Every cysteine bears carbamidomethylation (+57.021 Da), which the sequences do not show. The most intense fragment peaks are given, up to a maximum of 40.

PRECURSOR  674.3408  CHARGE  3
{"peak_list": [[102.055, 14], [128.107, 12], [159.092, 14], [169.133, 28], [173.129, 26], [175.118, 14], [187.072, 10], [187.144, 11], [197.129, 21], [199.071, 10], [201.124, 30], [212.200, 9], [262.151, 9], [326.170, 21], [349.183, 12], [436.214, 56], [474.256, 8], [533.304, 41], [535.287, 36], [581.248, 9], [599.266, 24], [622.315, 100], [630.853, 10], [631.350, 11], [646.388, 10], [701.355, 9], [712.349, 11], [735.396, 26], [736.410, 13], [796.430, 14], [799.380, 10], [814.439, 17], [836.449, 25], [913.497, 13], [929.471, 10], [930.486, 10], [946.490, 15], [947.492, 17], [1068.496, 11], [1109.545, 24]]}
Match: VTPVEGSEIGSETLSVSSSR (0.99)
Modifications: none
Elemental formula: C83H141N23O35
Theoretical neutral mass: 2019.9960 Da
Precursor mass error: +2.2 ppm
Backbone bonds with an ion: 11 of 19
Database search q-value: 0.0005
Neutral mass: 2020.001 Da
Order not fixed by the main ion series: V1-T2, P3-E8, G10-E12
Fragment matches:
* 175.118 = y1
* 262.151 = y2
* 349.183 = y3
* 436.214 = y4
* 535.287 = y5
* 622.315 = y6
* 735.396 = y7
* 836.449 = y8
* 1109.545 = y11
* 201.124 = b2
* 799.380 = b8
* 173.129 = a2
* 169.133 = internal PV-CO
* 187.072 = internal EG
* 197.129 = internal PV
* 326.170 = internal PVE
* 599.266 = internal PVEGSE
* 102.055 = E immonium

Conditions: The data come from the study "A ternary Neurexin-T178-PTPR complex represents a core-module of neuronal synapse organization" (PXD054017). The study covers Mus musculus and Rattus norvegicus. Protein digestion was performed with trypsin.